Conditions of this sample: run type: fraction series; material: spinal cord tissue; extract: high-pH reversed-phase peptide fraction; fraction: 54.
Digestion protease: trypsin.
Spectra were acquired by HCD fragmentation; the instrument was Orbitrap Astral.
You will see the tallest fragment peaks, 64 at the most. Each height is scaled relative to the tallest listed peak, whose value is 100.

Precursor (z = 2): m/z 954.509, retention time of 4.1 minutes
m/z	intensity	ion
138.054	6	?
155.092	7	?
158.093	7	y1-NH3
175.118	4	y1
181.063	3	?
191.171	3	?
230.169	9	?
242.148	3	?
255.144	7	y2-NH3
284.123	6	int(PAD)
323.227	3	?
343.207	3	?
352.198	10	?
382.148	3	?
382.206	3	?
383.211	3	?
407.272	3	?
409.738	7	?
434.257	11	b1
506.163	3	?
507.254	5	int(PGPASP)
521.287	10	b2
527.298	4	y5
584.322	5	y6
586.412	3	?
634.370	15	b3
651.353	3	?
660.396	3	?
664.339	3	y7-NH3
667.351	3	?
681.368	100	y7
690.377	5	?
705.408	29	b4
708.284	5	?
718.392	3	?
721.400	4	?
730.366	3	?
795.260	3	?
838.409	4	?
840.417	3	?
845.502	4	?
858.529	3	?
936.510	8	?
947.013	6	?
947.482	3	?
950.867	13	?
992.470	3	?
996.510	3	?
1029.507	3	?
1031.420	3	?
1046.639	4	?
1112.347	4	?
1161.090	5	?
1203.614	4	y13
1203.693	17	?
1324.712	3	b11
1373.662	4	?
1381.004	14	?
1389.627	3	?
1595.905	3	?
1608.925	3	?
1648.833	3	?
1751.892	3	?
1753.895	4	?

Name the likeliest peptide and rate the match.
[TMTpro]-ESLAPAAPADPGPASPR
Confidence in the match: near certain

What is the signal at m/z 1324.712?
The signal at m/z 1324.712 is annotated b11: the first 11 residues (ESLAPAAPADP), charge 1+.